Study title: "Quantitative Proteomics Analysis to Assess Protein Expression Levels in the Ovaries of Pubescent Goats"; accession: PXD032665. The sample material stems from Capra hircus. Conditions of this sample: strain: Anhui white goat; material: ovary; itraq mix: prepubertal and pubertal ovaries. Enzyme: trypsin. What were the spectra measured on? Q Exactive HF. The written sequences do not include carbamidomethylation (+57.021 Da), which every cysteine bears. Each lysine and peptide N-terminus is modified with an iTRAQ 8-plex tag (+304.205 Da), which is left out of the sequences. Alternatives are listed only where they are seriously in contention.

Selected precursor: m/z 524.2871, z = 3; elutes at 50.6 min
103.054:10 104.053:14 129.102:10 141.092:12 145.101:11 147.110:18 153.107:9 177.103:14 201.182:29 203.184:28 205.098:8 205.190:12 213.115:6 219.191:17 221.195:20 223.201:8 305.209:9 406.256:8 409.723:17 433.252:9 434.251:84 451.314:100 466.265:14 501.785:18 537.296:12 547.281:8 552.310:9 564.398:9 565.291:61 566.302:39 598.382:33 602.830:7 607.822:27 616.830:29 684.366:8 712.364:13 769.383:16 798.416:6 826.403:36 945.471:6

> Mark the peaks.
451.31  y1 +K
598.38  y2 +F
434.25  b1 +E
565.29  b2 +M
712.36  b3 +F
769.38  b4 +G
826.40  b5 +G
547.28  b2-H2O
406.26  a1
537.30  a2
684.37  a3
177.10  int. FG-CO
205.10  int. FG
104.05  immonium M
305.21  whole tag

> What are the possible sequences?
EMFGGFFK
Confidence: near certain, 99%

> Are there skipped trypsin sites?
No missed cleavages.

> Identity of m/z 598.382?
For m/z 598.382, the assignment is y2: the last 2 residues (FK), charge 1+.

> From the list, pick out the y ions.
y1 and y2.

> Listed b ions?
b1, b2, b3, b4 and b5.